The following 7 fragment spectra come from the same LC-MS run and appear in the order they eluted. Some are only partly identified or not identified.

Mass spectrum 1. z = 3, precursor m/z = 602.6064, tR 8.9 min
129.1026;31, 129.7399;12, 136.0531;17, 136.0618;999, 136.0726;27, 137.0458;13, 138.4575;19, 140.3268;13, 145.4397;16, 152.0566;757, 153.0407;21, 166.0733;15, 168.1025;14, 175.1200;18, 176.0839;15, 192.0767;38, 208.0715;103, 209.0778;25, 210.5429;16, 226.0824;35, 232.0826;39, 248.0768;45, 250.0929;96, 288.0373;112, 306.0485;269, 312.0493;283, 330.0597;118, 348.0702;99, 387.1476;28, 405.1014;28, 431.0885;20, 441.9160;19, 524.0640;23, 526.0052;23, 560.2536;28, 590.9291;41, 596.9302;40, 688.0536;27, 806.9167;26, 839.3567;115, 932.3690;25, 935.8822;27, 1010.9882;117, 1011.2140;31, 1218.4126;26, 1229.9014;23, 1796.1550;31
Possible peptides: unassigned
Neutral mass: 1804.797 Da

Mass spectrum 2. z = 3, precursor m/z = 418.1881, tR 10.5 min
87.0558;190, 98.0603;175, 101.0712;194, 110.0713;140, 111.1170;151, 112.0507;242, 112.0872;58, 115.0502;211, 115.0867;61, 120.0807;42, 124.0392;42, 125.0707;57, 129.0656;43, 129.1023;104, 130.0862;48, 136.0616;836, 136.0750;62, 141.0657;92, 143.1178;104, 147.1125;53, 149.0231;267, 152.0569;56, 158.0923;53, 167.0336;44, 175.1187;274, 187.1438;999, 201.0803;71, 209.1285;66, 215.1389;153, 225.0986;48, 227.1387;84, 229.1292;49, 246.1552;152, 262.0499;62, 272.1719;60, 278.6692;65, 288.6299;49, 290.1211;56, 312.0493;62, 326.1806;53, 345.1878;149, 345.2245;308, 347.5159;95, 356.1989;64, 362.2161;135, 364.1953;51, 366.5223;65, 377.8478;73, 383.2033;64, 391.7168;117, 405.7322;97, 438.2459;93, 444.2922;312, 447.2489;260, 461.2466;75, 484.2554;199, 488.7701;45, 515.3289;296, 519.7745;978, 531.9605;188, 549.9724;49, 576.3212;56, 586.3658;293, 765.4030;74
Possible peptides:
1. GGM(+15.99)T(+79.97)SHAAVVAR, 0.85
2. GGM(+15.99)TS(+79.97)HAAVVAR, 0.15
Formula: C47H82N17O19PS; Monoisotopic mass: 1251.5431 Da; Neutral mass: 1251.542 Da
Peak identities, taking the likeliest candidate:
  444.2922 y4+
  345.2245 y3+
  515.3289 y5+
  586.3658 y6+
  175.1187 y1+
  447.2489 y9-H3PO4++
  115.0502 b2+
  87.0558 a2+
  246.1552 y2+
  110.0713 immonium H
  362.2161 y7++
  405.7322 y8++
  112.0872 immonium R-NH3
  158.0923 y1-NH3+
  229.1292 y2-NH3+

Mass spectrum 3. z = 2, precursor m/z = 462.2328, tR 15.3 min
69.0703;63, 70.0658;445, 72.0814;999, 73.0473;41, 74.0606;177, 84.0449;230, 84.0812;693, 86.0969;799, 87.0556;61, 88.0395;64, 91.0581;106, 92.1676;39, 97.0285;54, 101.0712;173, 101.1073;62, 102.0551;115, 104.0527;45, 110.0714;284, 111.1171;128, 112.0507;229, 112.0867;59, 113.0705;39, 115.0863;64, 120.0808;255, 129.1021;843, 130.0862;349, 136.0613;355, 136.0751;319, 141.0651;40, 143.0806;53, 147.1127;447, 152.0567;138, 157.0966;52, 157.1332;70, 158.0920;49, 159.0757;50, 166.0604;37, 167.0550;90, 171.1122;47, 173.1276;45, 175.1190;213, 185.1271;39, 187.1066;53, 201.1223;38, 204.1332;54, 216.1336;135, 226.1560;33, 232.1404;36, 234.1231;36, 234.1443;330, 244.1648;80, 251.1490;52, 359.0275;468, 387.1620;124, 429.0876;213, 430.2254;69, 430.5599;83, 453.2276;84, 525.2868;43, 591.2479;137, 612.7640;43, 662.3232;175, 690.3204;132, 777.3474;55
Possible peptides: unassigned
Neutral mass: 922.451 Da

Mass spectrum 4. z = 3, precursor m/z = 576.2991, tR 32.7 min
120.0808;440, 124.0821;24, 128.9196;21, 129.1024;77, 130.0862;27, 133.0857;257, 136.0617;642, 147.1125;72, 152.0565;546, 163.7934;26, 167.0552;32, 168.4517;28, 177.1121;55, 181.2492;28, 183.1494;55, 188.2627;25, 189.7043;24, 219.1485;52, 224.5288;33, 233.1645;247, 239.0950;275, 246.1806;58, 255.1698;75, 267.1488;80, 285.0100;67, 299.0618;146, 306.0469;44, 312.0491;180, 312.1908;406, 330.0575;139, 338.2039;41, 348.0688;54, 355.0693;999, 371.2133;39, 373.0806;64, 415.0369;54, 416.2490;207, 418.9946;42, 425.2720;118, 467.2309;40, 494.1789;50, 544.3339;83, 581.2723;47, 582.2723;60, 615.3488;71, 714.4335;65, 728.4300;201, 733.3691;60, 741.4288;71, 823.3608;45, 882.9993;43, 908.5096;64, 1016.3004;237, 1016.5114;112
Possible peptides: unassigned
Neutral mass: 1725.875 Da

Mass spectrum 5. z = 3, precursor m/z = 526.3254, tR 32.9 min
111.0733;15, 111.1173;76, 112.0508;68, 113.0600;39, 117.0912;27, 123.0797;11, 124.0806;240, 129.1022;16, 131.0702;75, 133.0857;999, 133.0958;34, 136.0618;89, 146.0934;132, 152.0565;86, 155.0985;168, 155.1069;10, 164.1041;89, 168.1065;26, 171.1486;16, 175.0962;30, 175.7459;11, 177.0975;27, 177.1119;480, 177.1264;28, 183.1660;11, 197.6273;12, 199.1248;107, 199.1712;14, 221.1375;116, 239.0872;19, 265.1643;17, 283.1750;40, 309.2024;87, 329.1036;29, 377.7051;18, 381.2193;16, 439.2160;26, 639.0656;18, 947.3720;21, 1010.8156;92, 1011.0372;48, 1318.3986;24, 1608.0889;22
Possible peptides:
1. IAPAAPKALQRTLAR, 0.55
Neutral mass: 1575.954 Da
Peak identities: -

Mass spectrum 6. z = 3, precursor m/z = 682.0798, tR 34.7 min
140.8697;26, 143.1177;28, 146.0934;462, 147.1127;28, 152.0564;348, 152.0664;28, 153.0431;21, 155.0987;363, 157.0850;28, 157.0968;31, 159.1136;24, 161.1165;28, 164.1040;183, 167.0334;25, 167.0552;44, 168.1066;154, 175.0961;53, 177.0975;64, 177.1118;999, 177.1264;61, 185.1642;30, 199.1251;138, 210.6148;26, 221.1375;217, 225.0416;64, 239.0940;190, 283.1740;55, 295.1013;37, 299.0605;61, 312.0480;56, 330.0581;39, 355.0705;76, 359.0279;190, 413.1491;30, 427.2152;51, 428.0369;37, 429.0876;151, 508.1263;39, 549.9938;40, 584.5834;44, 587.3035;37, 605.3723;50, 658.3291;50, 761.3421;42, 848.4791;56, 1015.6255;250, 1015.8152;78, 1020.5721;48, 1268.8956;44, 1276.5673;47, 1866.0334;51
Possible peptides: none found
Neutral mass: 2043.218 Da

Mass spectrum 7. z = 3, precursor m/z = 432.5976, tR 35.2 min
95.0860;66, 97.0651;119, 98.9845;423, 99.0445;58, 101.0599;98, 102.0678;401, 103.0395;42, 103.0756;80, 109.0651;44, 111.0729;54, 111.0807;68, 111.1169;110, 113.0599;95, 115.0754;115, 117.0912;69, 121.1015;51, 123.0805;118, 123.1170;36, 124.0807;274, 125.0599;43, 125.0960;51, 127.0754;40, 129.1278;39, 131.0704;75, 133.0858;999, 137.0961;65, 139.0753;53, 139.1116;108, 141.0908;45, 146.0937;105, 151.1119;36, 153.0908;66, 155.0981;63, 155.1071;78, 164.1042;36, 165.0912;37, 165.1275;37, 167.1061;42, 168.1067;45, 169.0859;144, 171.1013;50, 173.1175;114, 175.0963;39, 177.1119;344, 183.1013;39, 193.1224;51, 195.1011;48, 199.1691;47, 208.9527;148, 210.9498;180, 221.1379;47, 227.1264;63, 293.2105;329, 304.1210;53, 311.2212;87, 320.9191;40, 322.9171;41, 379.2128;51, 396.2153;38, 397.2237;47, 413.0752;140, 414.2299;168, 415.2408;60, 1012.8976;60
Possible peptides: no peptide assigned
Neutral mass: 1294.771 Da

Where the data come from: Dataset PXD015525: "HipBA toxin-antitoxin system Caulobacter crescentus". Source organism: Caulobacter vibrioides NA1000. The study examines three hipBA toxin-antitoxin modules in Caulobacter crescentus and their role in antibiotic persistence and phosphorylation of aminoacyl-tRNA synthetases. These runs are an initial phosphoproteome of unstressed wild-type NA1000 in exponential growth, analysed as strong cation exchange fractions enriched for phosphopeptides. Sample conditions: strain: NA1000; material: cells; genotype: wild type; time: exponential phase; medium: PYE; extract: SCX fraction, IMAC phosphopeptide enrichment. The sample was digested using trypsin. The instrument was Q Exactive, and the fragmentation method was HCD.